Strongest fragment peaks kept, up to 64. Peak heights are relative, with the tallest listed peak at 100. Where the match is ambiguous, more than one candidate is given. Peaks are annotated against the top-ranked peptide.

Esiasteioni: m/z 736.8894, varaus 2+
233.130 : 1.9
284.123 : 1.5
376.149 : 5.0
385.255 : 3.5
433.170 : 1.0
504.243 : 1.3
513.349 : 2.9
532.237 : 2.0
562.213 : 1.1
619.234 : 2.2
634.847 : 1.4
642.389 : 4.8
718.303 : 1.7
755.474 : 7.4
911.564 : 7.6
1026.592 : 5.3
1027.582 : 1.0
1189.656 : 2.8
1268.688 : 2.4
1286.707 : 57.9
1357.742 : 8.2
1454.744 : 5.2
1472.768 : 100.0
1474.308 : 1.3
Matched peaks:
m/z 385.255: y3 +PLR
m/z 513.349: y4 +K
m/z 642.389: y5 +E
m/z 755.474: y6 +L
m/z 911.564: y8 +GV
m/z 1026.592: y9 +D
m/z 1189.656: y10 +Y
m/z 1286.707: y11 +P
m/z 1357.742: y12 +A
m/z 284.123: b3 +DAP
m/z 562.213: b5 +YD
m/z 619.234: b6 +G
m/z 718.303: b7 +V
m/z 1268.688: y11-H2O
m/z 634.847: y11-H2O++
m/z 1472.768: precursor
m/z 376.149: int. PYD
m/z 433.170: int. PYDG
m/z 532.237: int. PYDGV
Match: DAPYDGVLEKPLR
Estimated probability: 99%
Intensity explained: 95%
Bonds covered: 10 of 12
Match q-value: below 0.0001
Protein: beta-galactosidase (Amuc_0824, B2UQC2)
Taxon: Akkermansia muciniphila
Precursor neutral mass: 1471.764 Da
Residues whose order the peaks leave open: P11-R13

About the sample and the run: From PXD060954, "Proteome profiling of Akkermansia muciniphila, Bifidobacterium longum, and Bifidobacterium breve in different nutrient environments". The sample derives from Akkermansia muciniphila ATCC BAA-835. The sample: strain: ATCC BAA-835; treatment: monoculture; medium: BHI base medium; material: cell pellet; time: 24 h. Protein digestion was performed with trypsin. Data were collected on timsTOF Pro.